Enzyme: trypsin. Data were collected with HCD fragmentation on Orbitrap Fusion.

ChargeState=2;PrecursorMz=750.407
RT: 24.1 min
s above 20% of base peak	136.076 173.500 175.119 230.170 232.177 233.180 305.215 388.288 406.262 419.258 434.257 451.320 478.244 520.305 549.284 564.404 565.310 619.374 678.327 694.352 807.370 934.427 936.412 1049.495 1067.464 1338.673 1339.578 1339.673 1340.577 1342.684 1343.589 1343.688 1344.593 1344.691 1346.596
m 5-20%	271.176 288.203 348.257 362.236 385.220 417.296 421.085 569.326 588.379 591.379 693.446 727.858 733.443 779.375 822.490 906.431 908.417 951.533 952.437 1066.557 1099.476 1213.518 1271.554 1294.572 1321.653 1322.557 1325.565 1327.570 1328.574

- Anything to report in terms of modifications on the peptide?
  Yes, it carries a TMTpro tag on the N-terminus and a TMTpro tag on K7.

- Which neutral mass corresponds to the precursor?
  Mass (neutral) 1498.799 Da, computed as (m/z − 1.00728) × 2.

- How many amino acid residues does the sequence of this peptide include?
  The peptide is 7 residues long.

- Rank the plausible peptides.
  1) (+304.21)-EDEEELK(+304.21) (99%)

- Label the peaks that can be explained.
  y1	451.320
y2	564.404
y3	693.446
y4	822.490
y5	951.533
y6	1066.557
b1	434.257
b2	549.284
b3	678.327
b4	807.370
b5	936.412
b6	1049.495
a1	406.262
a4	779.375
a5	908.417
cleaved tag	305.215

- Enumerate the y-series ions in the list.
  y1, y2, y3, y4, y5 and y6.

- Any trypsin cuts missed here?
  No missed sites.